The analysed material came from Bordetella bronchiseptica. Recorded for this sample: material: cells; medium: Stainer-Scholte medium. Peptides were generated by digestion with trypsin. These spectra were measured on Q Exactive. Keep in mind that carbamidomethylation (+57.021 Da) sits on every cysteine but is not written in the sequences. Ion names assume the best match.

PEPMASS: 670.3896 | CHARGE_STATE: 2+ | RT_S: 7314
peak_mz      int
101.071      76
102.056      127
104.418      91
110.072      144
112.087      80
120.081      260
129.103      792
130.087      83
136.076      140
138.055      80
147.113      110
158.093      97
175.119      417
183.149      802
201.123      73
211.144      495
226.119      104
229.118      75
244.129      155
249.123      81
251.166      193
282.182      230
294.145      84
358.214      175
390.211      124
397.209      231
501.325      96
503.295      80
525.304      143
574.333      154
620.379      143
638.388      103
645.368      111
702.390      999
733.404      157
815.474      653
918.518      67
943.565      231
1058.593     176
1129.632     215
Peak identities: 175.119: y1, 390.211: y4, 503.295: y5, 574.333: y6, 645.368: y7, 702.390: y8, 815.474: y9, 943.565: y10, 1058.593: y11, 1129.632: y12, 211.144: b2, 282.182: b3, 397.209: b4, 525.304: b5, 638.388: b6, 158.093: y1-NH3, 620.379: b6-H2O, 183.149: a2, 244.129: internal DK, 112.087: R-NH3 immonium
Proposed sequence: PLADKLGAALGASR
Reliability: confident
Formula: C58H102N18O18
Calculated monoisotopic mass: 1338.7619 Da
Share of listed intensity explained: 65%
Termini: one end was not made by the enzyme
Order not shown by the fragments: P1-L2, G11-S13